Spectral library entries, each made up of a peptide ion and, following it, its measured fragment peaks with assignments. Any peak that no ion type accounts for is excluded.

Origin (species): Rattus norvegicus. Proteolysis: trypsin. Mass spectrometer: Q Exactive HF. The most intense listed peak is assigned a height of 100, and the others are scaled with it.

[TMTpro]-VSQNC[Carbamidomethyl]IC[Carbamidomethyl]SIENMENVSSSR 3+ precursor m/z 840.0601
[158.092, 3] y1-NH3
[173.128, 7] int SI-CO
[175.119, 10] y1
[201.123, 3] int SI
[216.098, 3] int SQ
[220.075, 3] int C[Carbamidomethyl]S-CO
[226.082, 5] int EN-H2O
[230.059, 4] int C[Carbamidomethyl]S-H2O
[244.093, 4] int EN
[245.124, 2] y2-NH3
[246.127, 4] int C[Carbamidomethyl]I-CO
[248.070, 5] int C[Carbamidomethyl]S
[262.151, 6] y2
[274.122, 3] int C[Carbamidomethyl]I
[305.214, 7] whole tag
[330.141, 2] int SQN
[332.157, 3] y3-NH3
[343.144, 10] int IC[Carbamidomethyl]S-H2O
[349.183, 11] y3
[361.155, 3] int IC[Carbamidomethyl]S
[375.133, 4] int ENM
[376.288, 5] a1
[404.283, 40] b1
[419.188, 2] y4-NH3
[436.215, 32] y4
[473.305, 3] b2-H2O
[491.315, 17] b2
[535.284, 9] y5
[591.379, 3] a3
[601.363, 11] b3-H2O
[619.374, 40] b3
[632.300, 3] y6-NH3
[649.327, 25] y6
[705.422, 4] a4
[716.388, 7] b4-NH3
[733.417, 61] b4
[760.359, 3] y7-H2O
[761.350, 2] y7-NH3
[778.370, 34] y7
[865.452, 16] a5
[876.420, 3] b5-NH3
[893.447, 100] b5
[909.410, 23] y8
[978.537, 9] a6
[989.506, 4] b6-NH3
[1006.429, 8] y9-NH3
[1006.532, 39] b6
[1023.453, 47] y9
[1134.485, 7] y10-H2O
[1135.473, 13] y10-NH3
[1138.565, 5] a7
[1152.495, 65] y10
[1166.562, 11] b7
[1235.583, 14] b8-H2O
[1253.594, 8] b8
[1265.580, 16] y11
[1335.588, 5] y12-NH3
[1348.663, 3] b9-H2O
[1352.612, 27] y12
[1366.673, 3] b9
[1495.610, 8] y13-NH3
[1512.642, 34] y13
[1625.727, 4] y14
[1740.804, 3] b12
Certainty: confident, 99%